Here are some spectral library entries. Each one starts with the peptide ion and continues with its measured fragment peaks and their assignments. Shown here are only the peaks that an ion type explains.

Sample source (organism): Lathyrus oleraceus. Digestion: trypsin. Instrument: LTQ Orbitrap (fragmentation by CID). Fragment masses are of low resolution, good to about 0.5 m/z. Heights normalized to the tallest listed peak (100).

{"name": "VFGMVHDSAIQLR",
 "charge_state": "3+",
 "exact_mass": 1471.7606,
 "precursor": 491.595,
 "peaks": [[219.1, 8, "a(2)"], [247.1, 5, "b(2)"], [416.3, 2, "y(3)"], [519.9, 4, "y(9) 2+"], [605.1, 3, "y(11)-H2O 2+"], [614.0, 100, "y(11) 2+"], [687.5, 18, "y(12) 2+ or y(6)"]]}
Estimated confidence: firm

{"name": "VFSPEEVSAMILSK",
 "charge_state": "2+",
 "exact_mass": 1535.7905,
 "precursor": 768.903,
 "peaks": [[334.2, 12, "b(3)"], [602.4, 100, "y(11) 2+"], [645.9, 95, "y(12) 2+"], [662.5, 11, "y(6)"], [689.4, 13, "b(6)"], [749.5, 54, "y(7)"], [750.7, 16, "y(7) 13C"], [759.7, 12, "parent-H2O 2+"], [847.3, 26, "a(8)"], [848.3, 37, "y(8)"], [960.4, 18, "y(9)-NH3"], [977.5, 20, "y(9)"], [1190.5, 14, "b(11)"], [1203.5, 83, "y(11)"], [1290.5, 71, "y(12)"]]}
Estimated confidence: firm

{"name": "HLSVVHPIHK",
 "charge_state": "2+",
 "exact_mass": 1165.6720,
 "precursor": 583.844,
 "peaks": [[223.2, 5, "a(2)"], [251.2, 23, "b(2)"], [266.2, 3, "y(2)-H2O"], [284.2, 2, "y(2)"], [419.3, 3, "b(4)-H2O"], [476.2, 3, "y(4)-H2O"], [494.3, 14, "y(4)"], [495.4, 2, "y(4) 13C"], [511.0, 20, "b(9) 2+"], [515.5, 10, "y(9) 2+"], [536.3, 7, "b(5)"], [537.3, 2, "b(5) 13C"], [575.0, 100, "parent-H2O 2+"], [613.4, 4, "y(5)-H2O"], [631.4, 5, "y(5)"], [655.4, 4, "b(6)-H2O"], [673.3, 13, "b(6)"], [674.4, 2, "b(6) 13C"], [730.4, 10, "y(6)"], [770.4, 2, "b(7)"], [829.4, 7, "y(7)"], [883.5, 11, "b(8)"], [884.6, 4, "b(8) 13C"], [898.5, 9, "y(8)-H2O"], [899.6, 3, "y(8)-H2O 13C"], [916.5, 44, "y(8)"], [917.5, 16, "y(8) 13C"], [1020.6, 4, "b(9)"], [1021.6, 2, "b(9) 13C"], [1029.7, 2, "y(9)"]]}
Estimated confidence: firm